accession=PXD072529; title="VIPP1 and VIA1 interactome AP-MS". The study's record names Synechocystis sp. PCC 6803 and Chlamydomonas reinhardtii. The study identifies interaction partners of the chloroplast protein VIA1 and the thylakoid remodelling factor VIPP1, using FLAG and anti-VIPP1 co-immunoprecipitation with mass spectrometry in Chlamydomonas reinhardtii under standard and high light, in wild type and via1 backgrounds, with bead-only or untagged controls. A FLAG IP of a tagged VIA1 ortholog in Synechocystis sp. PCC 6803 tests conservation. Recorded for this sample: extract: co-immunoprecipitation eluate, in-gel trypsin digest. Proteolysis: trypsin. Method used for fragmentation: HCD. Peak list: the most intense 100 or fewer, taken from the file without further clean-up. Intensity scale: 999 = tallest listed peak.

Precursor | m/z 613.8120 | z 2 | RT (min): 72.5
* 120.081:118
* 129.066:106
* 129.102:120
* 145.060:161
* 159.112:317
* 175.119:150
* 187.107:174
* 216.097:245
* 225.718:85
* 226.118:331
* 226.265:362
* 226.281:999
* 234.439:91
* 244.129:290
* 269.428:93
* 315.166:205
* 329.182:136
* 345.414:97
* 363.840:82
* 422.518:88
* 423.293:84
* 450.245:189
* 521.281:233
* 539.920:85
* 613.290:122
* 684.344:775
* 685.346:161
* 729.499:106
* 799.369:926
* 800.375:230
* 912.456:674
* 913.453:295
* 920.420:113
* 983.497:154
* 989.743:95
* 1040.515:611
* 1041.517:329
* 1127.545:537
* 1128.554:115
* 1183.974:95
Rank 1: VSGALDYAGFAR
Probability: 99%
Modified residues: none
Mass error: +0.3 ppm
Order not shown by the fragments: G9-A11
Matched peaks: 120.081: F immonium | 129.066: GA internal | 145.060: SG internal | 159.112: a(2) | 175.119: y(1) | 187.107: b(2) | 216.097: SGA internal | 226.118: b(3)-H2O | 244.129: b(3) | 315.166: b(4) | 329.182: SGAL internal | 450.245: y(4) | 521.281: y(5) | 684.344: y(6) | 685.346: y(6) isotope | 799.369: y(7) | 800.375: y(7) isotope | 912.456: y(8) | 913.453: y(8) isotope | 983.497: y(9) | 1040.515: y(10) | 1041.517: y(10) isotope | 1127.545: y(11) | 1128.554: y(11) isotope